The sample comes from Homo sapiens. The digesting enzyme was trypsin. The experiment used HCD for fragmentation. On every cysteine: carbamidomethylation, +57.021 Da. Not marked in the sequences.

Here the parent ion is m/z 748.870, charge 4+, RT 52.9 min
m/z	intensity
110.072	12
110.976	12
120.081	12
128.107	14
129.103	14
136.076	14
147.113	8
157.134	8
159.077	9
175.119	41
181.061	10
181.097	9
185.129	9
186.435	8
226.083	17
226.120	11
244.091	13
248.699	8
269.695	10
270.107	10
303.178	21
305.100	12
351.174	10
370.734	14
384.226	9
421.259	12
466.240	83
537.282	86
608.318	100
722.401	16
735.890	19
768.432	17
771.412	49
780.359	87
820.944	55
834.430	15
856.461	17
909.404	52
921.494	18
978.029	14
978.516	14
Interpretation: (+43.01)-LSGTEAHVLGLVNHAVAQNEEGDAAYQR
ID confidence: 90%
Alternatives: -
Theoretical neutral mass: 2991.4435 Da; Matched intensity: 60%; Cleavages seen: 7 of 27; Protein match: Enoyl-CoA hydratase domain-containing protein 2, mitochondrial (ECHDC2, Q86YB7); Position in protein: 196-223; Protein's organism: Homo sapiens; Neutral mass: 2991.451 Da; Order not shown by the fragments: L1-E20, G22-D23
Peak annotations:
175.119 y1
303.178 y2
466.240 y3
537.282 y4
608.318 y5
780.359 y7
909.404 y8
226.120 b2-H2O
129.103 a1
159.077 internal GT
226.083 internal NE-H2O
244.091 internal NE
384.226 internal GLVN
421.259 internal AHVL
110.072 H immonium
136.076 Y immonium